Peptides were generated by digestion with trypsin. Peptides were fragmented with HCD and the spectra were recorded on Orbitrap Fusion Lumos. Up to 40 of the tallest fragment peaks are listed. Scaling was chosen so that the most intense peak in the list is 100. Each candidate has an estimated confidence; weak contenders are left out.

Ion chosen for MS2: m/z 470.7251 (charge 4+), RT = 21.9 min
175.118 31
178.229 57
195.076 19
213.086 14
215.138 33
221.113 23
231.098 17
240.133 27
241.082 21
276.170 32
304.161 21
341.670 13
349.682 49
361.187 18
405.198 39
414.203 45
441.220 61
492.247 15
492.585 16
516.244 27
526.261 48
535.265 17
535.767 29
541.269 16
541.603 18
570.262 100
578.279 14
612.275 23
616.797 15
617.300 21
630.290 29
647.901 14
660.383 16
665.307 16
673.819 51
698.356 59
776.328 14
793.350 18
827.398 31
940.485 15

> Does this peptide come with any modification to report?
None.

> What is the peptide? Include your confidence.
EEFKNYELEKEHER (very strong, 99%)

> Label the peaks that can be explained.
175.118 is y1, 221.113 is y3^2+, 231.098 is a2, 241.082 is b2-18, 276.170 is internal FK, 304.161 is y2, 349.682 is y5^2+, 405.198 is y6-18^2+, 414.203 is y6^2+, 441.220 is y3, 492.247 is y11^3+, 492.585 is y11^3+ isotope, 516.244 is b4-18, 526.261 is y8-18^2+, 535.265 is y8^2+, 541.269 is y12^3+, 541.603 is y12^3+ isotope, 570.262 is y4, 616.797 is y9^2+, 617.300 is y9^2+ isotope, 630.290 is b5-18, 665.307 is y10-17^2+, 673.819 is y10^2+, 698.356 is y5, 793.350 is b6-18, 827.398 is y6, 940.485 is y7

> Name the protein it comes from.
EF-hand domain-containing protein (A0A8W8N8A7, Magallana gigas), residues 161 to 174; it is shared, with other genes numbering 2.

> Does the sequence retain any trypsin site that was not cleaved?
Missed cleavage count: 2; located after K4 and K10.